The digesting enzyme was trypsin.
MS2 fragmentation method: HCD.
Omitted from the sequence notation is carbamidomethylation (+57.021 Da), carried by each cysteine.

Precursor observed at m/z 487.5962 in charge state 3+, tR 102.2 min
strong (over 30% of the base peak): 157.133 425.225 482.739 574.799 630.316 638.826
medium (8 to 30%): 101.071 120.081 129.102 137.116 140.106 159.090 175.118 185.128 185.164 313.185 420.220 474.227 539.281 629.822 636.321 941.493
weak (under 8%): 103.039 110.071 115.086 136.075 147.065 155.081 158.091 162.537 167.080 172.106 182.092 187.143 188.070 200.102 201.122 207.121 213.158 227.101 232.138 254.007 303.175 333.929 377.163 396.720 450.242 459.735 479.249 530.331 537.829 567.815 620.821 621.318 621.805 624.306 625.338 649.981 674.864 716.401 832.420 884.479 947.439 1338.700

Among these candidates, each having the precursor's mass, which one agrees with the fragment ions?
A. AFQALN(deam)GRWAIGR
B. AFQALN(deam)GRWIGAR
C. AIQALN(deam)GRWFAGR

Best fit: C
Ion types: b and y; matched: 2 for A, 2 for B and 12 for C.

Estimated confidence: confident, 99%
Interpreted peaks: 101.071 [immonium Q] | 120.081 [immonium F] | 157.133 [a2] | 158.091 [y1-NH3] | 159.090 [immonium W] | 172.106 [int QA-CO] | 175.118 [y1] | 185.128 [b2] | 200.102 [int QA] | 232.138 [y2] | 303.175 [y3] | 313.185 [b3] | 425.225 [y7^2+] | 450.242 [y4] | 474.227 [y8-NH3^2+] | 482.739 [y8^2+] | 539.281 [y9^2+] | 574.799 [y10^2+] | 630.316 [y11-NH3^2+] | 636.321 [y5] | 638.826 [y11^2+] | 832.420 [y7-NH3] | 947.439 [y8-NH3]